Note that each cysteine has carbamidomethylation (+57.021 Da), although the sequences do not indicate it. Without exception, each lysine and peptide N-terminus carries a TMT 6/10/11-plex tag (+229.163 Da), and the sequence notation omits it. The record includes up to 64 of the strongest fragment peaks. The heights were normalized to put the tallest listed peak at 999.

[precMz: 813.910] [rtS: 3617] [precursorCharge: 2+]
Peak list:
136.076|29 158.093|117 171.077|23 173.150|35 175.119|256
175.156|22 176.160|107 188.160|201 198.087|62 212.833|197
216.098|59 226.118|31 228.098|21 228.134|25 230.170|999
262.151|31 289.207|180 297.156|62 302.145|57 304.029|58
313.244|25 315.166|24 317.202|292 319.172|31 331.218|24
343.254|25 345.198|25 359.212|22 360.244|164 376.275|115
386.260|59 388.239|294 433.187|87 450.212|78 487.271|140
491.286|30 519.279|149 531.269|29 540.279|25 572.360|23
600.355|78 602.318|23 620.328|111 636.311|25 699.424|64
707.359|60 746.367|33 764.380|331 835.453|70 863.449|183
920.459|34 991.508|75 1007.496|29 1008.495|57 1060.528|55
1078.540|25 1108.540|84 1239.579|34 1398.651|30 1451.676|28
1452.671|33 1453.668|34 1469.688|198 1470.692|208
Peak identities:
  158.093 y1-17
  175.119 y1
  198.087 int(QS-18)
  216.098 int(QS)
  228.134 int(VQ)
  230.170 tag ion
  262.151 y2
  289.207 a1
  297.156 int(VQS-18)
  302.145 y3-17
  315.166 int(VQS)
  317.202 b1
  319.172 y3
  360.244 a2
  388.239 b2
  433.187 y4-17
  450.212 y4
  491.286 a3
  519.279 b3
  531.269 y5-18
  602.318 b4-18
  620.328 b4
  636.311 y6
  707.359 b5
  746.367 b6-18
  764.380 b6
  835.453 a7
  863.449 b7
  920.459 y9
  991.508 b8
  1007.496 y10
  1060.528 b9-18
  1078.540 b9
  1108.540 y11
  1239.579 y12
First choice: SAMTSGVQSVMGSR, 99%
Modifications: only the fixed ones; Intensity explained: 68%; Organism: Mus musculus; Neutral mass: 1625.805 Da; Order not shown by the fragments: none

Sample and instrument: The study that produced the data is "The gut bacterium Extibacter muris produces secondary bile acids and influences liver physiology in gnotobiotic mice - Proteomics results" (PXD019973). Organism: Mus musculus. Sample details: material: liver. Protease for the digest: trypsin. Instrument used: Q Exactive HF.